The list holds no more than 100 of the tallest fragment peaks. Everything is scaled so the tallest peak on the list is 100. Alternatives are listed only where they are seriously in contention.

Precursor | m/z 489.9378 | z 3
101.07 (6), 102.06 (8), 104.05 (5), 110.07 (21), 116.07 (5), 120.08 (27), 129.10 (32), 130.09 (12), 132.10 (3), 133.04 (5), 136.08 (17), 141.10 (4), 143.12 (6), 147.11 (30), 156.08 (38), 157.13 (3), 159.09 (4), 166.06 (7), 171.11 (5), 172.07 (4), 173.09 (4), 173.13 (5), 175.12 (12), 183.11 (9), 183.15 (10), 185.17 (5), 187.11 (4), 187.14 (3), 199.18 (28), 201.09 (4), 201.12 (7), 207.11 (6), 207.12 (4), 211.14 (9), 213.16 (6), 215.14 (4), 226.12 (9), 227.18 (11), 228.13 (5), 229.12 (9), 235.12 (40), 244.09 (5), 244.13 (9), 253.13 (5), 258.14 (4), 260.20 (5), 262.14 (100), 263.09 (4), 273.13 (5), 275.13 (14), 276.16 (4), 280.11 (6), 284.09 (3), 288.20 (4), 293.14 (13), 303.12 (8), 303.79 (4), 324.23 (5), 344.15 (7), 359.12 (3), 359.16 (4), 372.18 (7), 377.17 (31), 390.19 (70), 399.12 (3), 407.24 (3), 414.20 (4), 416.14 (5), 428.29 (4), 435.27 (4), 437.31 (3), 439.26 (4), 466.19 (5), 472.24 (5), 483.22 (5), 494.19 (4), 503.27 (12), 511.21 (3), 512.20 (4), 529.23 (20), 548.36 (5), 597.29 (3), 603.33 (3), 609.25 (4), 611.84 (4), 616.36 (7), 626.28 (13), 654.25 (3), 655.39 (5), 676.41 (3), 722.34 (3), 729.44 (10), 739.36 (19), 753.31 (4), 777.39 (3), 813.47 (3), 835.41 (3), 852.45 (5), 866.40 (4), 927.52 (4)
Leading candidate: IGNEDPILLIPHH
Reliability: confident
Modifications: none | Molecular formula: C67H106N18O19 | Share of listed intensity explained: 33% | Cleavages seen: 10 of 12 | Protein: heme oxygenase (biliverdin-producing) (LOC116298139, A0A6P8I4I4) | Position in protein: 347-359 | Neutral mass: 1466.792 Da | Cleavage: one end was not made by the enzyme | Stretches of unproven order: I1-G2, N3-E4
Labelled peaks: 102.06 immonium E, 110.07 immonium H, 143.12 a2, 156.08 y1, 171.11 b2, 275.13 y2-H2O, 293.14 y2, 324.23 internal PIL, 359.12 internal NED, 372.18 y3-H2O, 390.19 y3, 414.20 b4, 416.14 internal GNED, 437.31 internal PILL, 439.26 internal DPIL, 503.27 y4, 511.21 b5-H2O, 512.20 b5-NH3, 529.23 b5, 609.25 b6-NH3, 616.36 y5, 626.28 b6, 722.34 b7-NH3, 729.44 y6, 739.36 b7, 835.41 b8-NH3, 852.45 b8

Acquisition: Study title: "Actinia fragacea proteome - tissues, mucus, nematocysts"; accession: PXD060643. The biological material was derived from Actinia fragacea. Digestion enzyme: trypsin. Which instrument and fragmentation? Q Exactive HF and HCD.